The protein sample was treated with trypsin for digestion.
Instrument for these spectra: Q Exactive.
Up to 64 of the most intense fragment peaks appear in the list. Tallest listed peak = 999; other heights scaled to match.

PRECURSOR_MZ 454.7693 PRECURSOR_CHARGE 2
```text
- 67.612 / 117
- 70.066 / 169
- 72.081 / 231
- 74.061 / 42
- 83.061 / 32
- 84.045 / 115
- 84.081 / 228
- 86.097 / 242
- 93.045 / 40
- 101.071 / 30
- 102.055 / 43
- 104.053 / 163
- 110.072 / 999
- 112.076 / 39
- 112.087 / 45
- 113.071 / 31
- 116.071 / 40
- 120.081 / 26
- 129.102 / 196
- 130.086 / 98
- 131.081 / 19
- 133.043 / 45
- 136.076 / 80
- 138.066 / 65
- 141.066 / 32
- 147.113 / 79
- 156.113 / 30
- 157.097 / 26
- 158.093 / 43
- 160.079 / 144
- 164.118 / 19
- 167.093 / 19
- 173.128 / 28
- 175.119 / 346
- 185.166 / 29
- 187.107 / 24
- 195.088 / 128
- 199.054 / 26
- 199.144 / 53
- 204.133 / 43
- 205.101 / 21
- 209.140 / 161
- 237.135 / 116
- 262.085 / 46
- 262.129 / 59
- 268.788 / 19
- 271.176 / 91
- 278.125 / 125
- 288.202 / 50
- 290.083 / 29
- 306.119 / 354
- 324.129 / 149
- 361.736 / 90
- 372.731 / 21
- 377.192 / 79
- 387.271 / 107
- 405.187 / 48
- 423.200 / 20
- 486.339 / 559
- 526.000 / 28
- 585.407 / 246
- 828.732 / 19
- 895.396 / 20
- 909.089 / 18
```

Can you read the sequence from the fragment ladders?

With a charge of 2+, the precursor at m/z 454.7693 amounts to 907.524 Da as a neutral molecule.

y fragments, read from the C-terminus, starting with one water and one proton (19.018):
y1 175.119: +156.101 = R
y2 288.202: +113.083 = L/I
y3 387.271: +99.069 = V
y4 486.339: +99.068 = V
y5 585.407: +99.068 = V
Subtracting the last y ion from MH+: 323.12 = a gap consistent with H + W

The b-ion series, read from the N-terminus, with a start of 1.007 (one proton):
b? 324.129: +323.122 = a gap consistent with H + W
b? 423.200: +99.071 = V

Partial sequence: <gap 323.122>VVVLR. Read L as L or I.

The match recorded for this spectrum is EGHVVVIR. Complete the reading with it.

323.122 = EGH (calculated 323.123)
Peptide mass: 907.524 Da (calculated).

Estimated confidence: 99%
Assignments: 72.081 is imm V, 84.045 is imm E-H2O, 86.097 is imm L/I, 102.055 is a1, 110.072 is imm H, 112.087 is imm R-NH3, 158.093 is y1-NH3, 167.093 is internal GH-CO, 175.119 is y1, 195.088 is internal GH, 199.144 is internal VV, 209.140 is internal HV-CO, 237.135 is internal HV, 271.176 is y2-NH3, 288.202 is y2, 306.119 is b3-H2O, 324.129 is b3, 361.736 is y6++, 387.271 is y3, 405.187 is b4-H2O, 423.200 is b4, 486.339 is y4, 585.407 is y5